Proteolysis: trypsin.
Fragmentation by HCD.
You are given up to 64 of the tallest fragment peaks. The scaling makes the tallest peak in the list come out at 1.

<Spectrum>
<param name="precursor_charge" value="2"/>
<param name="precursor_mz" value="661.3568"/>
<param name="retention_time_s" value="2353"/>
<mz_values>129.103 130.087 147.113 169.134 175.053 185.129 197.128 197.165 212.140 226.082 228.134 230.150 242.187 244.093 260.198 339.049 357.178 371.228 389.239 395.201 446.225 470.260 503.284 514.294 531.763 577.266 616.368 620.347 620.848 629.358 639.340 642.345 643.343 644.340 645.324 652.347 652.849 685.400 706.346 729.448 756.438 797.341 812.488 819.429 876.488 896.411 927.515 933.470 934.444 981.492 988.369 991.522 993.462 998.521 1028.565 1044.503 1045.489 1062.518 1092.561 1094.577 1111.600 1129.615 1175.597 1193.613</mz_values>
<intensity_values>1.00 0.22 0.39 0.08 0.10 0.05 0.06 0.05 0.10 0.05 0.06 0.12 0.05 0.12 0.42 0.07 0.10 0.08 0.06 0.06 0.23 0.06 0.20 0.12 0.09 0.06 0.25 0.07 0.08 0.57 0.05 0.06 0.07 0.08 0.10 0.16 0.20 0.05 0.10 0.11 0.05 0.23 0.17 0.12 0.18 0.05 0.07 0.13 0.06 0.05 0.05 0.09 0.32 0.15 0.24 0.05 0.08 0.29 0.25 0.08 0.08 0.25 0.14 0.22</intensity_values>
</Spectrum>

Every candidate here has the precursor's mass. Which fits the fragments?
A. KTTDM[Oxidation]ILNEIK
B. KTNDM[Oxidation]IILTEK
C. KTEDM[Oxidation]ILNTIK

KTTDM[Oxidation]ILNEIK (A). For the b and y ions, the match counts are 18 for A, 5 for B and 8 for C.

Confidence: very strong, 99%
Interpreted peaks:
147.11,y1+
260.20,y2+
389.24,y3+
503.28,y4+
616.37,y5+
729.45,y6+
876.49,y7+
991.52,y8+
1092.56,y9+
1193.61,y10+
230.15,b2+
446.23,b4+
706.35,b6+
819.43,b7+
933.47,b8+
1062.52,b9+
531.76,b9++
1175.60,b10+
129.10,y1-H2O+
130.09,y1-NH3+
242.19,y2-H2O+
371.23,y3-H2O+
812.49,y7-CH4SO+
927.52,y8-CH4SO+
1028.57,y9-CH4SO+
1129.62,y10-CH4SO+
212.14,b2-H2O+
642.35,b6-CH4SO+
998.52,b9-CH4SO+
1044.50,b9-H2O+
1045.49,b9-NH3+
1111.60,b10-CH4SO+
629.36,p-CH4SO++
652.35,p-H2O++
652.85,p-NH3++
226.08,int(NE-H2O)
228.13,int(LN)
244.09,int(NE)
357.18,int(LNE)
470.26,int(ILNE)